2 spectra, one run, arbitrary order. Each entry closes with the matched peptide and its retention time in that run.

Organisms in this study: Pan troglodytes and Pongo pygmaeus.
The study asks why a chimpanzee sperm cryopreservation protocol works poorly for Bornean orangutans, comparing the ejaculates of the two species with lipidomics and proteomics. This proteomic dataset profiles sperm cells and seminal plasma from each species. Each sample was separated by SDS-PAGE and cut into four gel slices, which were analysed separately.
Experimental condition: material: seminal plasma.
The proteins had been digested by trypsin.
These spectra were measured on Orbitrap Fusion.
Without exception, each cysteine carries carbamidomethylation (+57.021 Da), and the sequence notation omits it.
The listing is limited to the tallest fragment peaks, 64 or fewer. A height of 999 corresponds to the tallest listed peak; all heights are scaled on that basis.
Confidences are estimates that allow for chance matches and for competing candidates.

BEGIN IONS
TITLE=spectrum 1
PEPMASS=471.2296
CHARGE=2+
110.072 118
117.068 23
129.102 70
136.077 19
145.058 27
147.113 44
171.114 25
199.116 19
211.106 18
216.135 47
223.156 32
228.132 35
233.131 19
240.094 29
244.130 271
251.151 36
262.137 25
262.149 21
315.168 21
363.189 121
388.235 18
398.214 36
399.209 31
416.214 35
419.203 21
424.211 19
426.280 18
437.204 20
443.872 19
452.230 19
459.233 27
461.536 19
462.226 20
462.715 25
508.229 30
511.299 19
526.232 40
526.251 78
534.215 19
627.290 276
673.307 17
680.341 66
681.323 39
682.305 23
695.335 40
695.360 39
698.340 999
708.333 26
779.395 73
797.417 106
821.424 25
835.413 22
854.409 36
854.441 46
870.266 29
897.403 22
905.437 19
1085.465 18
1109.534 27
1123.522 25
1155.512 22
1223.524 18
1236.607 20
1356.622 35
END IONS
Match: SGVATYTDK (firm)
Fragment assignments:
698.340 y6
627.290 y5
244.130 b3
363.189 y3
797.417 y7
526.251 y4
779.395 y7-H2O
129.102 y1-H2O
216.135 a3
147.113 y1
681.323 y6-NH3
854.409 y8
416.214 b5
399.209 y7 2+
145.058 b2
262.137 y2
171.114 internal VA
462.715 p-NH3 2+
315.168 b4
419.203 y8-NH3 2+
462.226 p-H2O 2+
437.204 internal ATYT
136.077 imm. Y
Eluted at 25.7 min

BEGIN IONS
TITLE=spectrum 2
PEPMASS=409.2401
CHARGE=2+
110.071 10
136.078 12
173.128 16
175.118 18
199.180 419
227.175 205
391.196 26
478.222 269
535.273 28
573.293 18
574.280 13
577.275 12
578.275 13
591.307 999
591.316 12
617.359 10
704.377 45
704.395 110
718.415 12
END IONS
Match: LLLSSER (firm)
Fragment assignments:
591.307 y5
199.180 a2
478.222 y4
227.175 b2
704.395 y6
391.196 y3
573.293 y5-H2O
175.118 y1
574.280 y5-NH3
Eluted at 30.9 min